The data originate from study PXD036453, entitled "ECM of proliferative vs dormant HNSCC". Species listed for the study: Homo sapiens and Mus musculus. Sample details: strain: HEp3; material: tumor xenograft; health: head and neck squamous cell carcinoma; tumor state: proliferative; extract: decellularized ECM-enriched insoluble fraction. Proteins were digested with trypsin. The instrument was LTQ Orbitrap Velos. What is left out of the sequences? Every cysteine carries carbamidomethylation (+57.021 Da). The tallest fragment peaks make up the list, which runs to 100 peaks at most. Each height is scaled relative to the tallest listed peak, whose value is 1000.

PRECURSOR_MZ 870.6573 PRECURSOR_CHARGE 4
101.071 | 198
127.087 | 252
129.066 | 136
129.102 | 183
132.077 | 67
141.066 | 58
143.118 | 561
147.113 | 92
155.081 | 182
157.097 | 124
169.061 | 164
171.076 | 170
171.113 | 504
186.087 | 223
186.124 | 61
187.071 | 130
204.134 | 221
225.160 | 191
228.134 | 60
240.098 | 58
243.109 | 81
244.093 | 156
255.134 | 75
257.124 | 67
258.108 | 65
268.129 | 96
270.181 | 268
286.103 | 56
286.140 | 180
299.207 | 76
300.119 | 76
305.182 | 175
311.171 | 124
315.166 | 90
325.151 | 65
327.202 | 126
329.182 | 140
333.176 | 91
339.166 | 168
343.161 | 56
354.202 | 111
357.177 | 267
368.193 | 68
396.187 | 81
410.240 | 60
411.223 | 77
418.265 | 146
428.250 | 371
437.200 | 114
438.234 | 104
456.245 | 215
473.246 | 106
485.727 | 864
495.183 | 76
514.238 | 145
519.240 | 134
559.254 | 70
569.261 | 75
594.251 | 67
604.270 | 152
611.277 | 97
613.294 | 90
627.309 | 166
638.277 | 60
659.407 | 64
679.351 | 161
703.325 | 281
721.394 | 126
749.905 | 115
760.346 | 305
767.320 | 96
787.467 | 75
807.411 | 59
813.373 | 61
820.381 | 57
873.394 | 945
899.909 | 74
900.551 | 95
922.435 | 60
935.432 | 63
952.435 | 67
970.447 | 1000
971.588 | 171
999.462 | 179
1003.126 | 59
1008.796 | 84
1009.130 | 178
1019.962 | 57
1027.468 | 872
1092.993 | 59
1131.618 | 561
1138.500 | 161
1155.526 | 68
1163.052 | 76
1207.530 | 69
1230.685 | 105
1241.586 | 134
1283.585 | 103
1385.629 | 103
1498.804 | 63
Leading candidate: unassigned
Precursor neutral mass: 3478.600 Da